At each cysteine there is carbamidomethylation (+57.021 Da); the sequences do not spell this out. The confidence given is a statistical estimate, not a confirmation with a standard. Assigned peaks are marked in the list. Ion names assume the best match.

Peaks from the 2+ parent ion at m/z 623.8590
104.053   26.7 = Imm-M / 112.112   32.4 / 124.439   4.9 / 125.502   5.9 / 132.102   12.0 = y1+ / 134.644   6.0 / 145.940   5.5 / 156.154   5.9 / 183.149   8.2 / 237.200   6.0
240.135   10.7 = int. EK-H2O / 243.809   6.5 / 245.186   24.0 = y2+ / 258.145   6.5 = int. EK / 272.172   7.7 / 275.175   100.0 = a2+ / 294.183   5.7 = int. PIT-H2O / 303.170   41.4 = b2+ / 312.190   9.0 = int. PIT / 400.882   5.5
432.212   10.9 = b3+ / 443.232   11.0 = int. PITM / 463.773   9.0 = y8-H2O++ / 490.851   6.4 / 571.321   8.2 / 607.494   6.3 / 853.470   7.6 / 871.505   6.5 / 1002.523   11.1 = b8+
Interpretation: [Delta:H(2)C(2)]-YLEKPITMLL (85%)
Calculated mass: 1245.7043 Da | Precursor mass error: -0.7 ppm | Bonds covered: 4 of 9 | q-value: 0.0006 | Protein match: Dihydrolipoyllysine-residue acetyltransferase component of pyruvate dehydrogenase complex, mitochondrial (DLAT, P10515) | Species: Homo sapiens | Neutral mass: 1245.703 Da | Order not shown by the fragments: Y1-L2, K4-M8

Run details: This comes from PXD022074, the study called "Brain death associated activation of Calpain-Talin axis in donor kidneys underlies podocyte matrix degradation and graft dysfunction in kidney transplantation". In terms of species, the sample is from Homo sapiens. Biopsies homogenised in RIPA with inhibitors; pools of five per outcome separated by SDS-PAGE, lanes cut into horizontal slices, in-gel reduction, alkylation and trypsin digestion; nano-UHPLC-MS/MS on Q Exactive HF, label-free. Experimental condition: run type: fraction series; material: kidney cortex biopsy, pooled; fraction: gel slice 11. Digestion: trypsin. Instrument = Q Exactive HF.